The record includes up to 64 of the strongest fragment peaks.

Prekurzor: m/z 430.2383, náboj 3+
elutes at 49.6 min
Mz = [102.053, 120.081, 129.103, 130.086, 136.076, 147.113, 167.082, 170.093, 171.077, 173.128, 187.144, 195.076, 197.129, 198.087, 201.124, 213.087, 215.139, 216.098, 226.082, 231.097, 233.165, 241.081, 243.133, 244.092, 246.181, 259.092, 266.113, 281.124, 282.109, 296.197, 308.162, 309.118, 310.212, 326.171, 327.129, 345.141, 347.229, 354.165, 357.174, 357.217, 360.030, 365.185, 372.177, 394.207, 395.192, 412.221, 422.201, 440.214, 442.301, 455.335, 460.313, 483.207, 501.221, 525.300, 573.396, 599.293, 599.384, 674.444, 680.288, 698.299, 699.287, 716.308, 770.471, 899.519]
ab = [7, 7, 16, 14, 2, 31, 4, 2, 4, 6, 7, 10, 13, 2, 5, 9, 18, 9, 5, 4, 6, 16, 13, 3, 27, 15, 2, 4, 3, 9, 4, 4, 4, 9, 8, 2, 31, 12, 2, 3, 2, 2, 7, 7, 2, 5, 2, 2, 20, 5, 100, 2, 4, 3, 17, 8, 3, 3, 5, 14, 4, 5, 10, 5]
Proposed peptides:
- EEIENTILTVK: 99%
PTMs: none
Formula: C56H97N13O21
Calculated mass: 1287.6922 Da
Bonds covered: 9 of 10
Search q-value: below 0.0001
Source protein: Amine oxidase (SMACR_00731, A0A8S9A3S4)
Identified fragments:
460.313	y4
147.113	y1
347.229	y3
246.181	y2
442.301	y4-18
215.139	internal TI
573.396	y5
241.081	b2-18
129.103	y1-18
259.092	b2
698.299	b6-18
130.086	y1-17
243.133	internal EI
197.129	internal TI-18
354.165	b3-18
770.471	y7-18
216.098	internal NT
327.129	internal ENT-18
187.144	internal TI-28
372.177	b3
173.128	internal TV-28
899.519	y8-18
716.308	b6
201.124	internal TV
226.082	internal EN-18
699.287	b6-17
501.221	b4
231.097	a2
244.092	internal EN
674.444	y6
198.087	internal NT-18
483.207	b4-18
345.141	internal ENT
357.174	internal IEN

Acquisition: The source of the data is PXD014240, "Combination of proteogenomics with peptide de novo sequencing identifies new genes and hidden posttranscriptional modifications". Sample origin: Sordaria macrospora. Recorded for this sample: strain: R19027 (wild type); genotype: wild type; genome: PRJNA391581; material: mycelium; time: 7 days; medium: BMM liquid medium; method: trypsin digestion, pH 8. The enzyme used for digestion was trypsin.